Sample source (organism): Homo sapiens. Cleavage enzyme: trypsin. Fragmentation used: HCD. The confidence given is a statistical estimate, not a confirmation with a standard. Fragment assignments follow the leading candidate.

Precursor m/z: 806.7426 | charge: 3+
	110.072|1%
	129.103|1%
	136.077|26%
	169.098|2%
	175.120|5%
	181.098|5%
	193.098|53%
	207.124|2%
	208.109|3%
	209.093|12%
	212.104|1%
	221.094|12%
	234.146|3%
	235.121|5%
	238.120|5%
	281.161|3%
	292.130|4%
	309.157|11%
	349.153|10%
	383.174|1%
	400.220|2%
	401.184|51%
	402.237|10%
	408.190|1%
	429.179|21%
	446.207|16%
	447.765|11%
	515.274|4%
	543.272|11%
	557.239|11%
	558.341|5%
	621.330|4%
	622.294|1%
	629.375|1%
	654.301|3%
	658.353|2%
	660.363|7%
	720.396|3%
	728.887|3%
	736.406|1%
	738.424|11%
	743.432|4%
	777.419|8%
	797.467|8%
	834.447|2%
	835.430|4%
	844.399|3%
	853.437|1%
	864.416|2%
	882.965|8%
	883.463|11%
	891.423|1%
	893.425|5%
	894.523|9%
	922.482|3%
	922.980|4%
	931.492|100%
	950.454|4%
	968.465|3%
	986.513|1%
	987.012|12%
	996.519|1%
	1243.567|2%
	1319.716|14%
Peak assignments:
175.120 → y1
558.341 → y5
629.375 → y6
797.467 → y8
894.523 → y9
447.765 → y9^2
1319.716 → y14
660.363 → y14^2
728.887 → y15^2
777.419 → y16^2
834.447 → y17^2
882.965 → y18^2
931.492 → y19^2
209.093 → b2
429.179 → b4
557.239 → b5
922.482 → y19-H2O^2
922.980 → y19-NH3^2
986.513 → y20-H2O^2
987.012 → y20-NH3^2
181.098 → a2
238.120 → a3
401.184 → a4
169.098 → internal-PA
193.098 → internal-GY-CO
207.124 → internal-PH-CO
212.104 → internal-PN
221.094 → internal-GY
235.121 → internal-PH
292.130 → internal-YQ
309.157 → internal-PPN
349.153 → internal-GYQ
446.207 → internal-PGYQ
543.272 → internal-PPNPH
110.072 → imm H
136.077 → imm Y
883.463 → y18^2 M+1
Top hit: [-17.0265]-QPGYQPPNPHPGPSSPPAAPASKR, 99%
PTMs: cyclisation to pyroglutamate on the N-terminus
Chemical formula: C108H160N32O32
Theoretical neutral mass: 2417.1876 Da
Precursor error: +7.6 ppm
Share of listed intensity explained: 85%
Cleavages seen: 13 of 23
Protein: Ribonuclease P protein subunit p25 (RPP25, Q9BUL9)
Organism: Homo sapiens